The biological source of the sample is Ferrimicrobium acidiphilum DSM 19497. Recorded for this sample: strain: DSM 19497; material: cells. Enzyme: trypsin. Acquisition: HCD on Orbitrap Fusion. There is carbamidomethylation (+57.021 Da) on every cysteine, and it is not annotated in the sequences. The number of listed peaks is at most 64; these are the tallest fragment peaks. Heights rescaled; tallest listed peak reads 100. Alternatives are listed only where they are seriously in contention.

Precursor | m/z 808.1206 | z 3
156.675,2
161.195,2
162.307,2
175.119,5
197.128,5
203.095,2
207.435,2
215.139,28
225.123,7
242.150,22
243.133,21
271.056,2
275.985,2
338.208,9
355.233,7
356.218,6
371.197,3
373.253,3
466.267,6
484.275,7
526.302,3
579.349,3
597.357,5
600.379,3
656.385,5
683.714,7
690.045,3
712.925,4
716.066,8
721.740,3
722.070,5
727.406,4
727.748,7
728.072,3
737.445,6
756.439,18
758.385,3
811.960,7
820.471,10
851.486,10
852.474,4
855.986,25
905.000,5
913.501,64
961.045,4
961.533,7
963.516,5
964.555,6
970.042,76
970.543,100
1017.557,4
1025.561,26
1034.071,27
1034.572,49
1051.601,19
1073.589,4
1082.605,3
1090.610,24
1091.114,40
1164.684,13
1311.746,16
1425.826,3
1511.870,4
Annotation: 175.119 y1 +R; 373.253 y3 +VV; 600.379 y5 +QV; 737.445 y6 +H; 851.486 y7 +N; 964.555 y8 +L; 1051.601 y9 +S; 526.302 y9++; 1164.684 y10 +L; 1311.746 y11 +F; 656.385 y11++; 712.925 y12++ +L; 1511.870 y13 +S; 756.439 y13++; 820.471 y14++ +Q; 855.986 y15++ +A; 913.501 y16++ +D; 970.042 y17++ +L; 1034.071 y18++ +Q; 1090.610 y19++ +L; 727.406 y19+++; 243.133 b2 +EI; 356.218 b3 +L; 484.275 b4 +Q; 597.357 b5 +L; 1025.561 b18++; 1034.572 y9-NH3; 811.960 y14-NH3++; 905.000 y16-NH3++; 961.045 y17-H2O++; 961.533 y17-NH3++; 225.123 b2-H2O; 338.208 b3-H2O; 466.267 b4-H2O; 579.349 b5-H2O; 215.139 a2; 242.150 int. LQ; 355.233 int. ILQ; 970.543 y17++ iso1; 1091.114 y19++ iso1
Interpretation: EILQLDAQSLFLSLNHQVVVR
Confidence in the match: 99%
PTMs: none; Chemical formula: C109H180N30O32; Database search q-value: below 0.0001; Source protein: Baseplate J-like protein (FEAC_09190, A0A0D8FY67); Position in protein: 629-649; Species: Ferrimicrobium acidiphilum; Precursor neutral mass: 2421.340 Da